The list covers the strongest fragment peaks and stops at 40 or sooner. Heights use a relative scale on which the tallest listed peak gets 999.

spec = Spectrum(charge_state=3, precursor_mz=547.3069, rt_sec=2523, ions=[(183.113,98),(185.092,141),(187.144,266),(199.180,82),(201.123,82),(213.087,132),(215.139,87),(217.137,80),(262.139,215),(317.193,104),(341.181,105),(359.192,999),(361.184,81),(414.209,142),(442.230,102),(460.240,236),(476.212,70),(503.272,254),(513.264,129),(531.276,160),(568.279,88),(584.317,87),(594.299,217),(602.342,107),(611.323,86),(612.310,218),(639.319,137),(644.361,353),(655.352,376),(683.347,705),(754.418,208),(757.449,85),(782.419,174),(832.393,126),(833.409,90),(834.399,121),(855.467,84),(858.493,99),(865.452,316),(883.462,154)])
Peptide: GREAPTAVTILATPDK (0.99)
Chemical formula: C71H122N20O24
Mass error: +2.9 ppm
Intensity explained: 81%
Protein: Uncharacterized protein (LMXM_04_0690, E9AK52)
Protein positions: 547-562
Residues whose order the peaks leave open: G1-A4, P5-T6, D15-K16
Peak labels:
y2+ 262.14
y3+ 359.19
y4+ 460.24
y5+ 531.28
y6+ 644.36
y7+ 757.45
y8+ 858.49
b4+ 414.21
b6+ 612.31
b7+ 683.35
b8+ 782.42
b9+ 883.46
b9++ 442.23
y3-H2O+ 341.18
y5-H2O+ 513.26
b6-H2O+ 594.30
b9-H2O+ 865.45
a6+ 584.32
a7+ 655.35
a8+ 754.42
a9+ 855.47
int VT-H2O 183.11
int PD-CO 185.09
int TI-CO 187.14
int VT 201.12
int PD 213.09
int TI 215.14

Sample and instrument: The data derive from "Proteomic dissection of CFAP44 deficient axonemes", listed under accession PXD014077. The sample material stems from Leishmania mexicana MHOM/GT/2001/U1103. Experimental condition: strain: MHOM/GT/2001/U1103 Cas9 T7; material: flagellar skeletons (axonemes) of promastigotes; genotype: parental (Cas9 T7); extract: detergent- and salt-insoluble flagellar skeleton fraction. Digestion: trypsin. Data were collected with HCD fragmentation on Q Exactive.